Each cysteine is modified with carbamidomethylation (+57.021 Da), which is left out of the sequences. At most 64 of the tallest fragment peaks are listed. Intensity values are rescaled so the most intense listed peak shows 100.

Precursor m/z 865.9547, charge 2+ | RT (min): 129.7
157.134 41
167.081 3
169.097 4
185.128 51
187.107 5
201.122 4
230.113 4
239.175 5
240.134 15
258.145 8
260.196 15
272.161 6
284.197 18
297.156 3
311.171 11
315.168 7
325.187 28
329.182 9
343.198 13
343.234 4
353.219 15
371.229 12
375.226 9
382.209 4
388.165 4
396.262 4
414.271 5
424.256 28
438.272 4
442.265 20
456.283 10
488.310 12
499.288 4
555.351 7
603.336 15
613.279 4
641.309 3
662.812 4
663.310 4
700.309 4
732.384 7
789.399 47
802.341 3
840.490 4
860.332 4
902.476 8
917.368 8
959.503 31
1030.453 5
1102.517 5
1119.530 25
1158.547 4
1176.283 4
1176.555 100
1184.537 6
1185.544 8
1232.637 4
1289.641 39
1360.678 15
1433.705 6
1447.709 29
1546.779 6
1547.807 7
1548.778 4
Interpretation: AIVSALGCGIGEDLDLK (prob. 0.99)
PTMs: only the fixed ones | Chemical formula: C74H127N19O26S | Precursor error: +1.6 ppm | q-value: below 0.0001 | Protein's organism: Aquifex aeolicus | Measured neutral mass: 1729.895 Da | Order not fixed by the main ion series: A1-I2, L16-K17
Ions assigned:
m/z 157.134: a2+
m/z 169.097: int. VS-H2O
m/z 185.128: b2+
m/z 187.107: int. VS
m/z 240.134: int. VSA-H2O
m/z 258.145: int. VSA
m/z 260.196: y2+
m/z 272.161: int. SAL
m/z 284.197: b3+
m/z 329.182: int. SALG
m/z 343.234: a4+
m/z 353.219: b4-H2O+
m/z 371.229: b4+
m/z 375.226: y3+
m/z 388.165: int. LGCG
m/z 414.271: a5+
m/z 424.256: b5-H2O+
m/z 442.265: b5+
m/z 488.310: y4+
m/z 555.351: b6+
m/z 603.336: y5+
m/z 732.384: y6+
m/z 789.399: y7+
m/z 902.476: y8+
m/z 959.503: y9+
m/z 1102.517: y10-NH3+
m/z 1119.530: y10+
m/z 1158.547: y11-H2O+
m/z 1176.555: y11+
m/z 1289.641: y12+
m/z 1360.678: y13+
m/z 1447.709: y14+
m/z 1546.779: y15+

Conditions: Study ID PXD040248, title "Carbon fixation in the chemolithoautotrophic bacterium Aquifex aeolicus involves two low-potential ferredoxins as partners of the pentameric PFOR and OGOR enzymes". Organism: Aquifex aeolicus. The sample: strain: VF5; material: cells; medium: SME mineral medium with H2/CO2 and thiosulfate; time: late exponential phase; extract: soluble fraction. Proteins were subjected to digestion with trypsin. The fragmentation method was HCD, and the measurements were made on Q Exactive.